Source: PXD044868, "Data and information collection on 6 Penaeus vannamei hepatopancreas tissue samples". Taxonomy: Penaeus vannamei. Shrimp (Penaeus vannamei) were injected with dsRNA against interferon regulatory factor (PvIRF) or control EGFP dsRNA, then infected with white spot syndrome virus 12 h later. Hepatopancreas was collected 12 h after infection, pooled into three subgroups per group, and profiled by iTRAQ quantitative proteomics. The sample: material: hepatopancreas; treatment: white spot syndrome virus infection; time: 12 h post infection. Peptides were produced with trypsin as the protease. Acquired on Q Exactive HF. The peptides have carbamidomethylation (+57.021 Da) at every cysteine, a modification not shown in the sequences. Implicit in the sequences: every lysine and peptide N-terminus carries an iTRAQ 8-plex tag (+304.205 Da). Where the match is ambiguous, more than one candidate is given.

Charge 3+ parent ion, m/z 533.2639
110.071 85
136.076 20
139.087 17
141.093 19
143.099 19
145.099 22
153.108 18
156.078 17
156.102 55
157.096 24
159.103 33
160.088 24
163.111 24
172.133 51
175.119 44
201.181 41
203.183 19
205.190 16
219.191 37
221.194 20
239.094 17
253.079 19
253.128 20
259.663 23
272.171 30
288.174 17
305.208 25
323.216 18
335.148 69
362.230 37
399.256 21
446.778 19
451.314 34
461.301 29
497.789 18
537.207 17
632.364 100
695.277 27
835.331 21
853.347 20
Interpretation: GVGGGLGTGTSDCR (confident)
PTMs: only the fixed ones | Formula: C56[13C]7H108N21[15N]O24S | Intensity explained: 31% | Backbone bonds with an ion: 8 of 13 | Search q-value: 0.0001 | Cleavage: one end was not made by the enzyme | Order not fixed by the main ion series: G7-T8, G9-T10, S11-D12
Interpreted peaks:
  175.119 y1
  335.148 y2
  362.230 b1
  461.301 b2
  537.207 y4
  632.364 b5
  695.277 y6
  835.331 y8-18
  853.347 y8